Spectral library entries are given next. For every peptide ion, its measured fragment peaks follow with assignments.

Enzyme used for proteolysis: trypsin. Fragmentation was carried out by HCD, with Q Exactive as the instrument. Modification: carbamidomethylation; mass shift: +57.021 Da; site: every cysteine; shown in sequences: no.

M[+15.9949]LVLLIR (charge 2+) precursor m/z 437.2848
mz=736.508 | intensity=39
mz=726.524 | intensity=12 | id=y6
mz=613.439 | intensity=73 | id=y5
mz=564.315 | intensity=3
mz=514.371 | intensity=75 | id=y4
mz=428.769 | intensity=5 | id=prec-NH3^2
mz=405.284 | intensity=28 | id=prec-CH4SO^2
mz=401.287 | intensity=26 | id=y3
mz=384.260 | intensity=4 | id=y3-NH3
mz=368.758 | intensity=11
mz=360.195 | intensity=25 | id=b3
mz=336.228 | intensity=5
mz=326.244 | intensity=5 | id=LVL internal
mz=296.197 | intensity=11 | id=b3-CH4SO
mz=288.203 | intensity=16 | id=y2
mz=274.187 | intensity=3
mz=271.176 | intensity=9 | id=y2-NH3
mz=268.202 | intensity=9
mz=268.165 | intensity=9
mz=261.127 | intensity=31 | id=b2
mz=233.132 | intensity=100 | id=a2
mz=227.175 | intensity=5 | id=LL internal
mz=213.160 | intensity=5 | id=LV internal
mz=199.181 | intensity=5 | id=LL-CO internal
mz=197.128 | intensity=7 | id=b2-CH4SO
mz=185.165 | intensity=6 | id=LV-CO internal
mz=182.081 | intensity=4
mz=175.119 | intensity=34 | id=y1
mz=173.128 | intensity=7
mz=169.134 | intensity=39
mz=158.092 | intensity=4 | id=y1-NH3
mz=141.102 | intensity=8
mz=136.076 | intensity=13
mz=130.032 | intensity=6
mz=124.112 | intensity=6
mz=120.081 | intensity=9
mz=86.097 | intensity=64 | id=L/I immonium
mz=74.061 | intensity=86
mz=72.081 | intensity=47 | id=V immonium
mz=70.066 | intensity=8
Assignment confidence: high, 99%

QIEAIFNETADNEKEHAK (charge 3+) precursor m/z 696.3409
mz=1385.632 | intensity=17 | id=y12
mz=1271.588 | intensity=17 | id=y11
mz=1142.545 | intensity=39 | id=y10
mz=1050.408 | intensity=21
mz=1041.496 | intensity=48 | id=y9
mz=970.459 | intensity=34 | id=y8
mz=923.938 | intensity=31
mz=858.911 | intensity=18 | id=y15^2
mz=855.432 | intensity=16 | id=y7
mz=823.897 | intensity=26 | id=y14^2 M+1
mz=823.395 | intensity=23 | id=y14^2
mz=798.414 | intensity=17 | id=b7-H2O
mz=766.852 | intensity=76 | id=y13^2
mz=758.343 | intensity=20 | id=y13-NH3^2
mz=693.318 | intensity=32 | id=y12^2
mz=690.670 | intensity=48 | id=prec-NH3^3
mz=690.336 | intensity=24 | id=prec-H2O^3
mz=636.298 | intensity=20 | id=y11^2
mz=571.778 | intensity=19 | id=y10^2
mz=537.304 | intensity=32 | id=b5-H2O
mz=484.253 | intensity=22 | id=y4
mz=425.202 | intensity=57 | id=b4-NH3
mz=424.219 | intensity=32 | id=b4-H2O
mz=391.162 | intensity=17 | id=FNE internal
mz=355.209 | intensity=34 | id=y3
mz=354.166 | intensity=89 | id=b3-NH3
mz=353.182 | intensity=18 | id=b3-H2O
mz=326.171 | intensity=19
mz=314.171 | intensity=19 | id=IEA internal
mz=262.119 | intensity=25 | id=FN internal
mz=244.093 | intensity=25 | id=NE internal
mz=242.150 | intensity=23 | id=b2
mz=225.123 | intensity=50 | id=b2-NH3
mz=224.139 | intensity=27 | id=b2-H2O
mz=218.150 | intensity=31 | id=y2
mz=214.155 | intensity=88 | id=a2
mz=201.087 | intensity=54 | id=EA internal
mz=197.129 | intensity=100
mz=196.144 | intensity=51
mz=147.113 | intensity=20 | id=y1
Assignment confidence: high, 99%

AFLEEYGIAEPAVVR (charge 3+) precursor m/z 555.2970
mz=911.531 | intensity=7 | id=y9
mz=849.487 | intensity=5
mz=810.366 | intensity=8 | id=b7
mz=741.425 | intensity=32 | id=y7
mz=733.432 | intensity=16
mz=732.429 | intensity=8
mz=725.378 | intensity=8
mz=724.877 | intensity=7
mz=670.388 | intensity=15 | id=y6
mz=541.346 | intensity=100 | id=y5
mz=529.346 | intensity=20
mz=473.240 | intensity=7
mz=444.293 | intensity=19 | id=y4
mz=375.170 | intensity=7
mz=373.256 | intensity=10 | id=y3
mz=372.176 | intensity=6 | id=LEE internal
mz=357.250 | intensity=8
mz=274.187 | intensity=8 | id=y2
mz=271.177 | intensity=45 | id=y5^2
mz=268.166 | intensity=8 | id=PAV internal
mz=262.086 | intensity=13
mz=260.197 | intensity=6
mz=244.166 | intensity=5
mz=243.134 | intensity=11 | id=LE internal
mz=219.113 | intensity=15 | id=b2
mz=215.139 | intensity=6 | id=LE-CO internal
mz=213.160 | intensity=8
mz=201.087 | intensity=12 | id=AE internal
mz=191.118 | intensity=22 | id=a2
mz=185.165 | intensity=19
mz=180.102 | intensity=11
mz=175.119 | intensity=23 | id=y1
mz=173.092 | intensity=5 | id=AE-CO internal
mz=171.113 | intensity=6 | id=GI internal
mz=169.097 | intensity=9 | id=PA internal
mz=147.113 | intensity=5
mz=143.118 | intensity=8 | id=GI-CO internal
mz=141.102 | intensity=5 | id=PA-CO internal
mz=136.076 | intensity=13 | id=Y immonium
mz=120.081 | intensity=27 | id=F immonium
Assignment confidence: high, 99%

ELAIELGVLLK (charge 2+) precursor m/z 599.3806
mz=955.618 | intensity=14 | id=y9
mz=884.581 | intensity=11 | id=y8
mz=771.496 | intensity=25 | id=y7
mz=753.486 | intensity=5 | id=y7-H2O
mz=642.454 | intensity=14 | id=y6
mz=583.344 | intensity=4
mz=529.370 | intensity=13 | id=y5
mz=512.308 | intensity=5
mz=409.244 | intensity=3 | id=b4-H2O
mz=399.223 | intensity=5 | id=ELGV internal
mz=383.265 | intensity=4 | id=LGVL internal
mz=381.249 | intensity=5
mz=381.213 | intensity=3
mz=373.281 | intensity=11 | id=y3
mz=314.171 | intensity=13 | id=b3
mz=300.156 | intensity=3 | id=ELG internal
mz=296.160 | intensity=8 | id=b3-H2O
mz=270.181 | intensity=10 | id=LGV internal
mz=268.165 | intensity=5
mz=260.197 | intensity=9 | id=y2
mz=243.134 | intensity=31 | id=b2
mz=237.123 | intensity=3
mz=225.123 | intensity=9 | id=b2-H2O
mz=215.139 | intensity=58 | id=a2
mz=197.128 | intensity=14
mz=186.124 | intensity=5
mz=185.128 | intensity=8 | id=LA internal
mz=171.113 | intensity=5 | id=LG internal
mz=157.133 | intensity=19 | id=LA-CO internal
mz=147.113 | intensity=14 | id=y1
mz=143.118 | intensity=4 | id=LG-CO internal
mz=136.076 | intensity=7
mz=130.086 | intensity=8 | id=y1-NH3
mz=129.102 | intensity=10 | id=y1-H2O
mz=120.081 | intensity=10
mz=102.055 | intensity=9 | id=a1
mz=101.071 | intensity=3
mz=86.097 | intensity=100 | id=L/I immonium
mz=84.081 | intensity=7 | id=K-NH3 immonium
mz=84.045 | intensity=7 | id=E-H2O immonium
Assignment confidence: high, 99%

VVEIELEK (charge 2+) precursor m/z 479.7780
mz=859.476 | intensity=8 | id=y7
mz=760.408 | intensity=26 | id=y6
mz=742.397 | intensity=6 | id=y6-H2O
mz=733.361 | intensity=6
mz=631.366 | intensity=9 | id=y5
mz=518.282 | intensity=5 | id=y4
mz=500.272 | intensity=2 | id=y4-H2O
mz=485.261 | intensity=2 | id=EIEL internal
mz=389.239 | intensity=10 | id=y3
mz=372.176 | intensity=8 | id=EIE internal
mz=354.165 | intensity=4 | id=EIE-H2O internal
mz=343.234 | intensity=3
mz=276.155 | intensity=7 | id=y2
mz=258.145 | intensity=5 | id=y2-H2O
mz=243.134 | intensity=8 | id=EI internal
mz=235.144 | intensity=3
mz=229.118 | intensity=3 | id=VE internal
mz=225.123 | intensity=4 | id=EI-H2O internal
mz=215.139 | intensity=6 | id=EI-CO internal
mz=201.123 | intensity=4 | id=VE-CO internal
mz=199.180 | intensity=6
mz=199.144 | intensity=20 | id=b2
mz=197.128 | intensity=5
mz=185.165 | intensity=2
mz=180.102 | intensity=4
mz=175.119 | intensity=3
mz=171.149 | intensity=73 | id=a2
mz=169.097 | intensity=4
mz=147.113 | intensity=10 | id=y1
mz=143.118 | intensity=7
mz=141.102 | intensity=3
mz=136.076 | intensity=10
mz=130.086 | intensity=4 | id=y1-NH3
mz=129.102 | intensity=9 | id=y1-H2O
mz=120.081 | intensity=4
mz=102.055 | intensity=6 | id=E immonium
mz=86.097 | intensity=47 | id=L/I immonium
mz=84.081 | intensity=7 | id=K-NH3 immonium
mz=72.081 | intensity=100 | id=V immonium
mz=70.066 | intensity=13
Assignment confidence: high, 99%